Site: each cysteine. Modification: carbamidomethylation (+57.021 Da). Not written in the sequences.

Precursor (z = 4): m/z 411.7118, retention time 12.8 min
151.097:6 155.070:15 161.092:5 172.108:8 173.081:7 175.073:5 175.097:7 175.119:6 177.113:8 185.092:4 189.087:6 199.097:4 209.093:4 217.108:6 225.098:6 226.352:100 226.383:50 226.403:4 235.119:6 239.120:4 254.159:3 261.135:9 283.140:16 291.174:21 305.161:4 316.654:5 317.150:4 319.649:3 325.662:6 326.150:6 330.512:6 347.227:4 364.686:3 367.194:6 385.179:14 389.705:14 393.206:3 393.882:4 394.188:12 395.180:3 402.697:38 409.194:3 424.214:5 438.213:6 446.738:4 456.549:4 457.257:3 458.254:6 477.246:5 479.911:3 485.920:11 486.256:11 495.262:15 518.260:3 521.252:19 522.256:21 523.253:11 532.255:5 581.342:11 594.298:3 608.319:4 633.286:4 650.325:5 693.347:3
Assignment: STHSNKPSSHPHSLK [strong]
Error: +0.3 ppm | Cleavages seen: 6 of 14 | Protein: Protein Shroom3 (SHROOM3, Q8TF72) | Species: Homo sapiens | Measured neutral mass: 1642.818 Da
Annotation: 161.092 = a_2; 189.087 = b_2; 291.174 = y_5^2; 319.649 = b_6-NH3^2; 326.150 = b_3; 330.512 = y_9^3; 347.227 = y_3; 446.738 = y_8^2; 485.920 = y_13^3; 486.256 = y_9-H2O^2; 495.262 = y_9^2; 523.253 = b_10-H2O^2; 532.255 = b_10^2; 581.342 = y_5

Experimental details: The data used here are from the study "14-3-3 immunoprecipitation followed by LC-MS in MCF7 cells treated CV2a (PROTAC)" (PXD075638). Biological source: Homo sapiens. The sample: strain: MCF7; material: cells; extract: pan-14-3-3 immunoprecipitation. The peptides come from proteins digested with trypsin. The mass spectrometer used was Orbitrap Exploris 480, with HCD as the fragmentation method.